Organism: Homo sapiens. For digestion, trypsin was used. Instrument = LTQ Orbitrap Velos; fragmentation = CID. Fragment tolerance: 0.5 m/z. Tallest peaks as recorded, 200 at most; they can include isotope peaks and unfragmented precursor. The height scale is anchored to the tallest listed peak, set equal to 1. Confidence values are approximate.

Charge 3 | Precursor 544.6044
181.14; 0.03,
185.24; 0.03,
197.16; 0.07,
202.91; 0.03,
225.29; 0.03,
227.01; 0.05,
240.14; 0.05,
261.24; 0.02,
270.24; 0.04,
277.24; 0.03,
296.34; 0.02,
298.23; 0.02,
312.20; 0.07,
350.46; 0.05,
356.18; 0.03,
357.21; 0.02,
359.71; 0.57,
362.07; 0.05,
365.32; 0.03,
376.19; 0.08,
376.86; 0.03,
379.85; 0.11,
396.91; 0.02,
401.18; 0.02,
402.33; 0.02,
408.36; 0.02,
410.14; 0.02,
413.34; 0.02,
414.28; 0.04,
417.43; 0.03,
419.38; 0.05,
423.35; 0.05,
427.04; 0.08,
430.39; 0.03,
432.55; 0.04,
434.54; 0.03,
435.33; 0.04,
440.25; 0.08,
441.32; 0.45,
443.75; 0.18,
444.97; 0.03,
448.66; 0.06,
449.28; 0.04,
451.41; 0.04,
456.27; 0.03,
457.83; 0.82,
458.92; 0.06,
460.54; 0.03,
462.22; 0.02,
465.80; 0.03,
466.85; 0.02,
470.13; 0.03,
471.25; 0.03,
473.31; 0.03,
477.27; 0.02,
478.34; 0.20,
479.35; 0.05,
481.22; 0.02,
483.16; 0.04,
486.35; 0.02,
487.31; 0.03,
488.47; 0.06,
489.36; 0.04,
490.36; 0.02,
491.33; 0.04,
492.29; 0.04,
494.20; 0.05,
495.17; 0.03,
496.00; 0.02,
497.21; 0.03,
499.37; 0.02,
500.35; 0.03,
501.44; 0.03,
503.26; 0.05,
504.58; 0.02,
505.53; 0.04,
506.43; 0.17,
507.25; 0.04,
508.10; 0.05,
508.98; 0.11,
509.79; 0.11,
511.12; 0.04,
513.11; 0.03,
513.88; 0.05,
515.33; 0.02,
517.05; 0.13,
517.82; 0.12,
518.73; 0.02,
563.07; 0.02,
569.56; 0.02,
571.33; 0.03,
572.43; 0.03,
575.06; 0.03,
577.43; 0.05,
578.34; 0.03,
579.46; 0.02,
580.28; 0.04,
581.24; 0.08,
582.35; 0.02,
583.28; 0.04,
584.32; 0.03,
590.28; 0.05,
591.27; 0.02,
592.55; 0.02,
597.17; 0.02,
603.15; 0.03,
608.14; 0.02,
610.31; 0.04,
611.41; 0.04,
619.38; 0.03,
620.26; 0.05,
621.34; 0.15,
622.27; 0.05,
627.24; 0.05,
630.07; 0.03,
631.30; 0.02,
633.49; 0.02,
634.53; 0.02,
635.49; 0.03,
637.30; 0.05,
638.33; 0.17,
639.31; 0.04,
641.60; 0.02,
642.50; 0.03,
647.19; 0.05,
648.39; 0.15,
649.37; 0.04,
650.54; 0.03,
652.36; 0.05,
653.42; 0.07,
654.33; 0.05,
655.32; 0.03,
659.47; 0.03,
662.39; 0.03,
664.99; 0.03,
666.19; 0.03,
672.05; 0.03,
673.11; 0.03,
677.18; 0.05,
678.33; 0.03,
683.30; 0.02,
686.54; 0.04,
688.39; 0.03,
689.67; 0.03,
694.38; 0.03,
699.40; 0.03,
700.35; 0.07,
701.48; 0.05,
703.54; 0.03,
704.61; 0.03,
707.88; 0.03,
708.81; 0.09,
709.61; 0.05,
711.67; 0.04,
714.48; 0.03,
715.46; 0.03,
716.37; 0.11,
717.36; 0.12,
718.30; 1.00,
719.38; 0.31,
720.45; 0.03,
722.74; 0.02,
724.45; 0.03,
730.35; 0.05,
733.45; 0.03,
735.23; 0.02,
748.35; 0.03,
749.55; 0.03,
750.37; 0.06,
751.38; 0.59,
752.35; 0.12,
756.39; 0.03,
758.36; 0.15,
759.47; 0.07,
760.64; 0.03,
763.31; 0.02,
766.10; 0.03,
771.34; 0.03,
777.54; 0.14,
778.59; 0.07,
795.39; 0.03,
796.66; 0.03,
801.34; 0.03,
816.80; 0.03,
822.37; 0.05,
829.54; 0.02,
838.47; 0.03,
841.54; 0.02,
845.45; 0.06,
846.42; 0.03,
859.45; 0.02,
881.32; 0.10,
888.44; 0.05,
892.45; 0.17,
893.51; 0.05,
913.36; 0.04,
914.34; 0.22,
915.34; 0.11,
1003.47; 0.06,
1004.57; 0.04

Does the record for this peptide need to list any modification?
Affirmative: a heavy SILAC label on R2 and a heavy SILAC label on R14.

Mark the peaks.
  359.71 y6++
  376.19 b7++ or b3-NH3
  441.32 y7++
  457.83 b8++
  506.43 b9++
  621.34 y5
  622.27 y5 isotope
  638.33 b6
  639.31 b6 isotope
  718.30 y6
  719.38 y6 isotope
  751.38 b7
  752.35 b7 isotope
  881.32 y7
  914.34 b8
  915.34 b8 isotope

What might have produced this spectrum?
ER(+10.01)PSSAIYPSDSFR(+10.01) 99%

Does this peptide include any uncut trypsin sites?
No, none.

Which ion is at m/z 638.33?
m/z 638.33 is labelled b6, which refers to the first 6 residues (ERPSSA), charge 1+.

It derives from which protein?
Rho guanine nucleotide exchange factor 2 (ARHGEF2, Q92974), residues 118 to 131.

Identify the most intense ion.
The annotation at m/z 718.30 is y6, which stands for the last 6 residues (PSDSFR), charge 1+.